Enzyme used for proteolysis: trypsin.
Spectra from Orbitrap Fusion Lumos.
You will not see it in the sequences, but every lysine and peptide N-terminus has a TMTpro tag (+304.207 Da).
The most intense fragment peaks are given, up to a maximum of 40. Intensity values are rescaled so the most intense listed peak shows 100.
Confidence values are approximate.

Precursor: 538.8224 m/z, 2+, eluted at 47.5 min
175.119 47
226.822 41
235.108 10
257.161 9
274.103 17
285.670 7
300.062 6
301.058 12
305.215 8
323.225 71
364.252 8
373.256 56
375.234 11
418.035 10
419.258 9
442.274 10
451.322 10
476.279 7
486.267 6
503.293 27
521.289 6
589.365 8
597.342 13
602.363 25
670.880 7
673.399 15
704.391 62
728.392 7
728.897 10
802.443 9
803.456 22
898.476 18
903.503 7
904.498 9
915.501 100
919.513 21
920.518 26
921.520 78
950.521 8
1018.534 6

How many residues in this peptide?
Peptide length = 7 residues.

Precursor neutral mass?
1075.630 Da [(m/z − 1.00728) × 2].

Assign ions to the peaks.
{"y1 +R": 175.119, "y3 +VV": 373.256, "b1 +N": 419.258, "b2 +G": 476.279, "b3 +L": 589.365, "b4 +D": 704.391, "b5 +V": 803.456, "y2-NH3": 257.161, "cleaved tag": 305.215}

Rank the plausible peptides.
NGLDVVR (0.99)

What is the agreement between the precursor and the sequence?
The calculated value is m/z 538.8228, and the resulting error is -0.7 ppm.

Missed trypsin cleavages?
There are none.